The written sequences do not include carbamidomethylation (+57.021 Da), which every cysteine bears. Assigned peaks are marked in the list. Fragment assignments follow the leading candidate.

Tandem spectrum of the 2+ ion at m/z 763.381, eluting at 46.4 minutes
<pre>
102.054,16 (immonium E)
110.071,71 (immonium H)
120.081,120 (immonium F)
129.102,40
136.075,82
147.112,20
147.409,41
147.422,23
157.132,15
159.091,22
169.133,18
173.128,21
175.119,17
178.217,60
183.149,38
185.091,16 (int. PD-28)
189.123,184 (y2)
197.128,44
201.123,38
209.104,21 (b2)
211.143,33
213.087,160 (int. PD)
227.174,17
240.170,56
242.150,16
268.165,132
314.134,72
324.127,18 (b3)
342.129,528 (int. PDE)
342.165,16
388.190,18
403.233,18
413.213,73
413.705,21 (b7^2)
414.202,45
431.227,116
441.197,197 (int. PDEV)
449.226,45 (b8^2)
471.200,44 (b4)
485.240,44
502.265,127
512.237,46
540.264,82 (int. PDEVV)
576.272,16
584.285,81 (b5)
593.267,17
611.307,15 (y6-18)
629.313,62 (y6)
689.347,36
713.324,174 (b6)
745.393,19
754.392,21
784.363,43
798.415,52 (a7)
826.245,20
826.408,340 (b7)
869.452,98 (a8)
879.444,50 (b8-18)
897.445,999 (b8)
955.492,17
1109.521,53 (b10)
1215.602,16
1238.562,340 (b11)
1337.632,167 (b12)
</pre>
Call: HADFLELAPDEVVA, probability 99%
PTMs: none | Formula: C69H104N16O23 | Theoretical neutral mass: 1524.7460 Da | Matched intensity: 72% | Bond coverage: 10 of 13 | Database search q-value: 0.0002 | Termini: one end was not made by the enzyme | Stretches of unproven order: H1-A2, P9-D10, V13-A14

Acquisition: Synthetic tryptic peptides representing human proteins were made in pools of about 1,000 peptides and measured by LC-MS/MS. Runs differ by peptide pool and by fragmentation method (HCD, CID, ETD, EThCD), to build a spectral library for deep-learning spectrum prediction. Conditions of this sample: run type: standard; material: synthetic tryptic peptide pool. The spectra come from Orbitrap Fusion ETD, and fragmentation was by HCD. No biological sample was used; the peptides were synthesised.